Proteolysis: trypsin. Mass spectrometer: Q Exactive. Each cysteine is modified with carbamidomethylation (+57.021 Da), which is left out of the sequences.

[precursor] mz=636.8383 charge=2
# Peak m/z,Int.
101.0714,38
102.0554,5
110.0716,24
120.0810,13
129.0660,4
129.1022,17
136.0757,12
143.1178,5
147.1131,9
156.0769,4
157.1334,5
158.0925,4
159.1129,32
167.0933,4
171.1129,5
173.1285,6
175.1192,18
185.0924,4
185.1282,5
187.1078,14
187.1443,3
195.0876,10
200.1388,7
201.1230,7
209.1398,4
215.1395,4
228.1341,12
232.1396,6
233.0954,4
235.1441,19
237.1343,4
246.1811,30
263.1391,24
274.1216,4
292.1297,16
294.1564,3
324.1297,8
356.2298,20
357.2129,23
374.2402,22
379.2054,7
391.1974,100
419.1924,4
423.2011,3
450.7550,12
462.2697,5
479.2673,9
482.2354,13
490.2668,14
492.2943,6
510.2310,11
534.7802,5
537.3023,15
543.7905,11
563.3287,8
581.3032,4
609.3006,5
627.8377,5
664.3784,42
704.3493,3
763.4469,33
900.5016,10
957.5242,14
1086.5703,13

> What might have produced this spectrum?
SVEGHVTALFGR [very high]

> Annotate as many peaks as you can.
175.1192  y1
232.1396  y2
379.2054  y3
492.2943  y4
563.3287  y5
664.3784  y6
763.4469  y7
900.5016  y8
450.7550  y8²⁺
957.5242  y9
479.2673  y9²⁺
1086.5703  y10
543.7905  y10²⁺
187.1078  b2
510.2310  b5
609.3006  b6
391.1974  b8²⁺
158.0925  y1-NH3
534.7802  y10-H2O²⁺
159.1129  a2
482.2354  a5
581.3032  a6
627.8377  precursor-H2O²⁺
157.1334  AL-CO internal
167.0933  GH-CO internal
173.1285  VT-CO internal
185.1282  AL internal
195.0876  GH internal
201.1230  VT internal
209.1398  HV-CO internal
237.1343  HV internal
294.1564  GHV internal
324.1297  EGH internal
423.2011  VEGH internal
102.0554  E immonium
110.0716  H immonium
120.0810  F immonium

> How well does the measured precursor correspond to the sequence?
The error is -0.1 ppm relative to the theoretical m/z of 636.8384.

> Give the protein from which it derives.
Suppressor of fused-like domain-containing protein (FRAAL6075, Q0RCX5), residues 9 to 20.

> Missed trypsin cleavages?
There are none.

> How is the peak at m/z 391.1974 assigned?
m/z 391.1974 is assigned as b8²⁺, that is, the first 8 residues (SVEGHVTA), charge 2+.